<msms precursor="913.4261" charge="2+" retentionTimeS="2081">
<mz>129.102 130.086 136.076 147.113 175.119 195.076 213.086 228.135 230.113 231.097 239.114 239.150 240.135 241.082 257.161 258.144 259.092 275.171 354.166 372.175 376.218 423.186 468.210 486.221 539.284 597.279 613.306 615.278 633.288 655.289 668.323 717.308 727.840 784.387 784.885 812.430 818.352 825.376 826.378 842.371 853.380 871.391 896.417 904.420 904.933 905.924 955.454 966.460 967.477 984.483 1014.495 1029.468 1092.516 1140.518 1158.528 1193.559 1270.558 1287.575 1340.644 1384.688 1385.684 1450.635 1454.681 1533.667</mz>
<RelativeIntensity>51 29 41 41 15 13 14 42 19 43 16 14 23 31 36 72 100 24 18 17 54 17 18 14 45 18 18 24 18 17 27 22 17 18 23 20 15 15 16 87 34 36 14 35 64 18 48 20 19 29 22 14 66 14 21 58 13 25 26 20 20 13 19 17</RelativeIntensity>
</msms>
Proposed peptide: EELNFTHIC[+71.0371]EYTQK
Confidence: strong
Elemental formula: C80H120N20O27S | Precursor mass error: +1.3 ppm | Share of listed intensity explained: 79% | Bond coverage: 12 of 13 | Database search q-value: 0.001 | Taxon: Homo sapiens | Observed mass: 1824.838 Da | Residues whose order the peaks leave open: none
Fragment assignments: 259.092 -> b2, 842.371 -> y6, 258.144 -> y2-NH3, 1092.516 -> y8, 1193.559 -> y9, 376.218 -> y3, 129.102 -> y1-H2O, 955.454 -> y7, 539.284 -> y4, 231.097 -> a2, 228.135 -> internal LN, 147.113 -> y1, 136.076 -> Y immonium, 257.161 -> y2-H2O, 871.391 -> b7, 904.420 -> parent-H2O 2+, 853.380 -> b7-H2O, 241.082 -> b2-H2O, 130.086 -> y1-NH3, 984.483 -> b8, 668.323 -> y5, 1340.644 -> y10, 1287.575 -> b10, 615.278 -> b5-H2O, 275.171 -> y2, 784.885 -> y12 2+ isotope, 717.308 -> b6-NH3, 1158.528 -> b9, 966.460 -> b8-H2O, 1454.681 -> y11, 230.113 -> internal TQ, 468.210 -> b4-H2O, 597.279 -> y9 2+, 354.166 -> b3-H2O, 633.288 -> b5, 784.387 -> y12 2+, 372.175 -> b3, 727.840 -> y11 2+, 1533.667 -> b12-H2O, 239.114 -> internal TH, 1140.518 -> b9-H2O, 486.221 -> b4, 1450.635 -> b11, 1270.558 -> b10-NH3

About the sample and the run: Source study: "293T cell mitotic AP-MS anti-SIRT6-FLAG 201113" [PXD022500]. Biological source: Homo sapiens. Paclitaxel-arrested 293T cells lysed, anti-FLAG immunoprecipitation, SDS-PAGE, in-gel tryptic digestion; nano-LC C18 120 min gradient, Q Exactive HF-X DDA, ion trap CID MS/MS; Sequest HT/Proteome Discoverer and SAINT scoring. Sample details: strain: HEK293T; material: cells; treatment: paclitaxel (mitotic arrest); time: mitosis; medium: DMEM with 10% fetal bovine serum; extract: anti-FLAG immunoprecipitation, in-gel digest. The sample was digested using trypsin. Note that fragmentation was by HCD.